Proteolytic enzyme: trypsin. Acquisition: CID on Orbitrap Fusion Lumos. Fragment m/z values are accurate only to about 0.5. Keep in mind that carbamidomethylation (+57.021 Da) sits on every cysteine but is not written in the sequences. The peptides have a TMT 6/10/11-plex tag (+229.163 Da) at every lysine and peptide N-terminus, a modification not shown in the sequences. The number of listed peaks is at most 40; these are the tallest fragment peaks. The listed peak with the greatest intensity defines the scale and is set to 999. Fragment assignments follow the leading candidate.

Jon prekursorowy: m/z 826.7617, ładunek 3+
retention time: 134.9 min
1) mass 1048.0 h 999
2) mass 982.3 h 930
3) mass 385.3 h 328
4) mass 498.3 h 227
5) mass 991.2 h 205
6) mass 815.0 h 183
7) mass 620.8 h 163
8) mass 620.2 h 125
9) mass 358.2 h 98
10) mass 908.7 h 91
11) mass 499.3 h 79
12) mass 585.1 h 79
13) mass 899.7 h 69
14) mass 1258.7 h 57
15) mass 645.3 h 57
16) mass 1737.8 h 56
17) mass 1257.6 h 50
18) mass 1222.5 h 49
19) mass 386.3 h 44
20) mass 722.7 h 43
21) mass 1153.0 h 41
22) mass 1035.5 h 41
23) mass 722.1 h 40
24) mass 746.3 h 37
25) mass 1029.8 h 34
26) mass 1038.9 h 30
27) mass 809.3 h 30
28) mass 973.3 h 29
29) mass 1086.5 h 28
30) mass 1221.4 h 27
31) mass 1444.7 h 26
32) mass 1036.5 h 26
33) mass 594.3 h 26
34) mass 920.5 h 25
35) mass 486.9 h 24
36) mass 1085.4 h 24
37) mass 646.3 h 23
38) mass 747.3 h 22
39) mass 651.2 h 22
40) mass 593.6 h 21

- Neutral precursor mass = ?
  The value is 2477.263 Da, the product of (m/z − 1.00728) and 3.

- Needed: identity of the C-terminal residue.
  It is arginine (R).

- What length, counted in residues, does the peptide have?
  The peptide is 19 residues long.

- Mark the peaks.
  385.3: y(3) | 498.3: y(4) | 645.3: y(5) | 746.3: y(6) | 920.5: y(8) | 1035.5: y(9) | 1221.4: y(10) | 358.2: b(1) | 809.3: b(5) | 1085.4: b(7) | 1257.6: b(9) | 991.2: b(15)++ | 1048.0: b(16)++ | 1153.0: b(18)++ | 620.2: b(9)-H2O++ | 908.7: b(14)-H2O++ | 982.3: b(15)-H2O++ | 386.3: y(3) 13C | 499.3: y(4) 13C | 646.3: y(5) 13C | 747.3: y(6) 13C | 1036.5: y(9) 13C

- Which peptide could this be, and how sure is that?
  {"QPPPCYLTAWDSSTFLPLR": "99%"}

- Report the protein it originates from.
  Guanine nucleotide-exchange factor SEC12 (Preb, Q9WUQ2), residues 276 to 294.

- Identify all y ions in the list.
  y3, y4, y5, y6, y8, y9 and y10.

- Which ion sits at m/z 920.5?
  m/z 920.5, ion y(8), the last 8 residues (SSTFLPLR), charge 1+.